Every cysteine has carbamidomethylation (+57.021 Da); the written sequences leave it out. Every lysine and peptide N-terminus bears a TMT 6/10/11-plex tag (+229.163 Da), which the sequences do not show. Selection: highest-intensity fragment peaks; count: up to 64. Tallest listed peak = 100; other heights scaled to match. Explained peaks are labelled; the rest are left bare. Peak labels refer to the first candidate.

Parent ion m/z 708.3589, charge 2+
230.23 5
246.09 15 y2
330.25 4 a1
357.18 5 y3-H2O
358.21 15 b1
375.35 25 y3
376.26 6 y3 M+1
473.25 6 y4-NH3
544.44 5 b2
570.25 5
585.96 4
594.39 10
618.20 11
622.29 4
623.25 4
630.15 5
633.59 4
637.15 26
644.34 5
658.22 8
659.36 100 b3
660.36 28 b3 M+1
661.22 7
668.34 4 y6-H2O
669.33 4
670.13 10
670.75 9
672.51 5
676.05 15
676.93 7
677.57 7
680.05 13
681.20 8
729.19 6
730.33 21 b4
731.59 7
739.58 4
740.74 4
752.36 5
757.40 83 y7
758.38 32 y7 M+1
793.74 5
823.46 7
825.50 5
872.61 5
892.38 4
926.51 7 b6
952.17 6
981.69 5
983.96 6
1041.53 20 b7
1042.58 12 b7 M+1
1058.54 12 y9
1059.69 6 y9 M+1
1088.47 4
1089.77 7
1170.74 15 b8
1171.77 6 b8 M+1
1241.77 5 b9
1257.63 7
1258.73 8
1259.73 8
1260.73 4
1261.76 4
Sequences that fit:
* QWDAPVDEAR | 99%
Mods: only the fixed ones
Formula: C59[13C]4H95N16[15N]O20
Calculated monoisotopic mass: 1414.7044 Da
Precursor mass error: -0.8 ppm
Bonds covered: 8 of 9
Protein: Annexin (PCAL00307_LOCUS8273, A0A7S4E6L5)
Position in protein: 219-228
Organism: Pelagomonas calceolata
Measured neutral mass: 1414.703 Da
Residues the ladder does not order: P5-V6

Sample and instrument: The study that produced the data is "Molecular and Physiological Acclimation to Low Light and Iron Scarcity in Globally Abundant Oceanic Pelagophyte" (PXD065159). Sample from Pelagomonas calceolata. The study examines how the marine pelagophyte Pelagomonas calceolata acclimates to combined iron and light limitation. Cultures grown at high or low light and iron replete, deplete, or iron-resupplied were sampled at day and night for TMT-labelled proteomics, pooled into five TMT 10-plex sets with internal reference channels and fractionated by high-pH chromatography. Conditions of this sample: strain: CCMP1756; material: cells; medium: Aquil synthetic seawater; mixed conditions: iron replete, deplete and resupply at high and low light, day and night, plus pooled reference; fraction: 9. Digestion: trypsin. Instrument: LTQ Orbitrap Velos, CID. Fragment m/z values are accurate only to about 0.5.